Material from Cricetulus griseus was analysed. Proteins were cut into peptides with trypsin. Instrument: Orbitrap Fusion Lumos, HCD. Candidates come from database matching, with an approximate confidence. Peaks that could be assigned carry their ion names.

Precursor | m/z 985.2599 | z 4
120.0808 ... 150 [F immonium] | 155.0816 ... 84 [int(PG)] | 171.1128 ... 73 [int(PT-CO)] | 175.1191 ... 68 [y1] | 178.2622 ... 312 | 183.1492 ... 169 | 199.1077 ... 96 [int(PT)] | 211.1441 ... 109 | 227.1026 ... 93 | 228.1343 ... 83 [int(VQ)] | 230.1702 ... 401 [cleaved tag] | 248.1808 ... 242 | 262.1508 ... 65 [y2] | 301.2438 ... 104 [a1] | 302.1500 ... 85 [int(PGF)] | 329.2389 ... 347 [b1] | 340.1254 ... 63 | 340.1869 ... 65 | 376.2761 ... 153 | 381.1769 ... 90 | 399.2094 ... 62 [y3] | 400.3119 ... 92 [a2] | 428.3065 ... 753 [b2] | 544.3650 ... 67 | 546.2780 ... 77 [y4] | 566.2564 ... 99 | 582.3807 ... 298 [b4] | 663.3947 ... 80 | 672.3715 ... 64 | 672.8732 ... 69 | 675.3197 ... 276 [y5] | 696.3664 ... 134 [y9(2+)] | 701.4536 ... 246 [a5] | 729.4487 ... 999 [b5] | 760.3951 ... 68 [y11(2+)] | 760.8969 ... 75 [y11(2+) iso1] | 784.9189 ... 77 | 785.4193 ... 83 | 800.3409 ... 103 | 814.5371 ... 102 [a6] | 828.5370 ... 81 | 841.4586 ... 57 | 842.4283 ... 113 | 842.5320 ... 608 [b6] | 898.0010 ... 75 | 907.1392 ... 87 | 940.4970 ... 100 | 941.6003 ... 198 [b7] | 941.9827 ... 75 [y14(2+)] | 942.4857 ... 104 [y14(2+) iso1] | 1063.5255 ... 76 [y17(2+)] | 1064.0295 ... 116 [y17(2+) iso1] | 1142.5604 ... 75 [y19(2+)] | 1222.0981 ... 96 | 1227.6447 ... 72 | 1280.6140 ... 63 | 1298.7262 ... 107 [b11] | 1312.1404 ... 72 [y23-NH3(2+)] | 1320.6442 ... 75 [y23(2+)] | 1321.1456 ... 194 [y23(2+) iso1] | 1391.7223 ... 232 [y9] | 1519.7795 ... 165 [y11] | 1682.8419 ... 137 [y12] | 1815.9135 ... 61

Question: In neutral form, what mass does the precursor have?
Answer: Mass (neutral) 3937.010 Da, computed as (m/z − 1.00728) × 4.

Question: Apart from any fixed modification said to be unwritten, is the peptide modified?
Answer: Yes, it has a TMT 6/10/11-plex tag on the N-terminus and a TMT 6/10/11-plex tag on K28.

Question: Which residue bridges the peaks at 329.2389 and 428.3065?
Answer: The gap amounts to 99.0676; the matching residue is valine (V) at residue mass 99.0684.

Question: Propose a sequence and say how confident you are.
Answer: [TMT6plex]-VVPGFIVQGGDPTGTGTGGESIYGAPFK[TMT6plex]DEFHSR
How sure: 99%

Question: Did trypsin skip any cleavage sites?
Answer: The number of missed sites is 1: after K28.